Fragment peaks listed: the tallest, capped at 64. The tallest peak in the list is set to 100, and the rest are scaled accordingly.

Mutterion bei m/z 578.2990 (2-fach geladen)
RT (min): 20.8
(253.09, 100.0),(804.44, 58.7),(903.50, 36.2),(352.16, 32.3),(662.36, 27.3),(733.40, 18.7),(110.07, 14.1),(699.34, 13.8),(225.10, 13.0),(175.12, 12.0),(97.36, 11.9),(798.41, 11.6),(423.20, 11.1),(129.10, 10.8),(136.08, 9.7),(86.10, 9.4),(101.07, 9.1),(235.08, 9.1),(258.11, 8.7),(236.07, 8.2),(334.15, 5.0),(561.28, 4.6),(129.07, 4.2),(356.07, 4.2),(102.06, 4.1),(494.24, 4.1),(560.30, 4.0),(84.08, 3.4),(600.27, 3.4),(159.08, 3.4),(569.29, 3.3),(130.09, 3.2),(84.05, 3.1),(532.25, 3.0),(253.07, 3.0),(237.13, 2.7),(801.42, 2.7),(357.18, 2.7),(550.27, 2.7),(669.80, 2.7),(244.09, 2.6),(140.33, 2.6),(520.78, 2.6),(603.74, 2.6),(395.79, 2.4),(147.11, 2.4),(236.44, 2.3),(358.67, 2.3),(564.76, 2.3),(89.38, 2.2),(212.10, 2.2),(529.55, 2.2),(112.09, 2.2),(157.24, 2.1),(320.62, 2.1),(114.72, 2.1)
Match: DHVAAPVQYR
How sure: 99%
Runners-up: n/a
Modifications: none | Intensity explained: 70% | Bond coverage: 6 of 9 | Protein's organism: Paracoccus denitrificans | Order not fixed by the main ion series: P6-Y9
Ion assignments: 175.12 -> y1, 662.36 -> y5, 733.40 -> y6, 804.44 -> y7, 903.50 -> y8, 520.78 -> y9++, 253.09 -> b2, 352.16 -> b3, 423.20 -> b4, 494.24 -> b5, 235.08 -> b2-H2O, 334.15 -> b3-H2O, 225.10 -> a2, 237.13 -> int. HV, 84.05 -> immonium Q-NH3, 101.07 -> immonium Q, 110.07 -> immonium H, 112.09 -> immonium R-NH3, 136.08 -> immonium Y

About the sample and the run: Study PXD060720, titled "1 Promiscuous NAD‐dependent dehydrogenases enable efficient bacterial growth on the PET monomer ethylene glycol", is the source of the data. The sample comes from Paracoccus denitrificans SD1. Sample conditions: material: cells. The protein sample was treated with trypsin for digestion. Fragmentation was carried out by HCD, with Orbitrap Exploris 480 as the instrument.